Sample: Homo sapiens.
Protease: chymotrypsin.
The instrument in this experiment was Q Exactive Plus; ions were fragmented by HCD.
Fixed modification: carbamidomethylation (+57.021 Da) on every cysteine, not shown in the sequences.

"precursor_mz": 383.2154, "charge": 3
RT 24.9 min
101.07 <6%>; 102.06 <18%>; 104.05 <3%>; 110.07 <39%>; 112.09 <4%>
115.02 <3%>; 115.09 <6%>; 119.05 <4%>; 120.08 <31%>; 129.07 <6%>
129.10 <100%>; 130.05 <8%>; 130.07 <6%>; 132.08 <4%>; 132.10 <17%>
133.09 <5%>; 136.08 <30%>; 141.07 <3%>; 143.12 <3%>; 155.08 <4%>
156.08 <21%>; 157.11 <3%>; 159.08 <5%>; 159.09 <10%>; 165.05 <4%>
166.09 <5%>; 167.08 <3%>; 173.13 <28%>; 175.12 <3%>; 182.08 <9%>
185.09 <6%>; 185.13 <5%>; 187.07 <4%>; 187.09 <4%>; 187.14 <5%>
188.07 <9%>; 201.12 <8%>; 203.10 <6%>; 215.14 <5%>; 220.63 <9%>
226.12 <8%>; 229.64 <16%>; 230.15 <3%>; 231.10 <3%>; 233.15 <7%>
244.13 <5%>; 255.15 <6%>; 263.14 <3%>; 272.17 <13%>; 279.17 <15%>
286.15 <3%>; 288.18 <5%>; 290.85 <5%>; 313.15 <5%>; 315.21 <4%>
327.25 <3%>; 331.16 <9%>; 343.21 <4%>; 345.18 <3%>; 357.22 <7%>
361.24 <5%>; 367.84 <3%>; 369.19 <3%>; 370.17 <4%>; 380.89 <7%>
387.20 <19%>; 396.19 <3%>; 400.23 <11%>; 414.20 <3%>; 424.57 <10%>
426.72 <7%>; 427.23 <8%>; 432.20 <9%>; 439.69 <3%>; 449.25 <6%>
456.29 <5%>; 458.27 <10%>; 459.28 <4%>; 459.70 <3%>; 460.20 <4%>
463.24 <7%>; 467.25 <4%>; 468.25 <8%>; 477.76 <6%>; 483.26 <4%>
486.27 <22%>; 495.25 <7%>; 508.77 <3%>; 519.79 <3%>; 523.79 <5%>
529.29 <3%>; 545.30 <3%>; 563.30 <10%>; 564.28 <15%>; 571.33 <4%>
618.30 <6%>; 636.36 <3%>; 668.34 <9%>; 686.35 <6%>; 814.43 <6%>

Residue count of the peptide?
10 residues.

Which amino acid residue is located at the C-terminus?
Leucine or isoleucine, L/I.

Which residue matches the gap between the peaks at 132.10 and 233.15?
The gap comes to 101.05. The residue that fits is threonine (T), residue mass 101.05.

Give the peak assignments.
132.10: y1, 233.15: y2, 361.24: y3, 563.30: y5, 459.28: y8^2, 523.79: y9^2, 231.10: b2, 387.20: b3, 486.27: b4, 508.77: b9^2, 215.14: y2-18, 545.30: y5-18, 369.19: b3-18, 370.17: b3-17, 468.25: b4-18, 449.25: b8-18^2, 203.10: a2, 102.06: immonium E, 112.09: immonium R-17

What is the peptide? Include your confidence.
TERVVSDKTL
P(correct): 99%

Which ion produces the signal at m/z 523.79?
m/z 523.79, ion y9^2, the last 9 residues (ERVVSDKTL), charge 2+.

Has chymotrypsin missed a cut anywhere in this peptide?
Zero.

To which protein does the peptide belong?
ATP-binding cassette sub-family F member 2 (ABCF2, Q9UG63), residues 372 to 381.

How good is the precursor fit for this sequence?
Calc. m/z 383.2154, error -0.1 ppm.